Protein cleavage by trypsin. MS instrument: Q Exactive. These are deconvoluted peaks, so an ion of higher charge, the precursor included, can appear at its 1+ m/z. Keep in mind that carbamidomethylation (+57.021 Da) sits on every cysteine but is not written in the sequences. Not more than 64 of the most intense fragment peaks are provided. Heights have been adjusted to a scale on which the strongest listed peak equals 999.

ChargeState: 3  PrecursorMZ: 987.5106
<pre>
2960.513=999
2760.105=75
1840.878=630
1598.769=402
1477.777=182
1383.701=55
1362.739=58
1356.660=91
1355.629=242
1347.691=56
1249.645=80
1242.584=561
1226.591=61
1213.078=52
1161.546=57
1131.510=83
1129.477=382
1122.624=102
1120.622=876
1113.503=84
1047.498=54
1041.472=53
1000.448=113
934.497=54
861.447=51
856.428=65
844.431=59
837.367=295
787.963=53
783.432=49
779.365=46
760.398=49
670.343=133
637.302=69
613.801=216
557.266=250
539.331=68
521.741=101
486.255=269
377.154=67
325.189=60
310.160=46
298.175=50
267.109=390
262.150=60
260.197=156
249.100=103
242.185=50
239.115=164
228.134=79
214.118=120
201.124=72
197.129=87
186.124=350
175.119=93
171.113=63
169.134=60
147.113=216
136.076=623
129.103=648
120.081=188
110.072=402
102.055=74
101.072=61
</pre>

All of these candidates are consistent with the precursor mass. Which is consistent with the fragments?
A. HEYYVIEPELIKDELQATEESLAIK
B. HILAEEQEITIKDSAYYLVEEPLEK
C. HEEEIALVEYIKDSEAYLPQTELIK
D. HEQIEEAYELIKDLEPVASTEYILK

Choose D, HEQIEEAYELIKDLEPVASTEYILK.

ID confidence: 0.99
Peak labels: 101.072 = imm Q, 102.055 = imm E, 110.072 = imm H, 129.103 = y1-H2O, 136.076 = imm Y, 147.113 = y1, 169.134 = PV-CO internal, 171.113 = VA internal, 197.129 = PV internal, 239.115 = a2, 242.185 = y2-H2O, 249.100 = b2-H2O, 260.197 = y2, 267.109 = b2, 377.154 = b3-H2O, 486.255 = KDLE internal, 637.302 = b5, 837.367 = b7, 856.428 = b14^2, 1000.448 = b8, 1120.622 = y10, 1129.477 = b9, 1213.078 = b21^2, 1242.584 = b10, 1249.645 = y11, 1347.691 = y23^2, 1355.629 = b11, 1362.739 = y12, 1477.777 = y13, 1598.769 = b13, 1840.878 = b15, 2960.513 = prec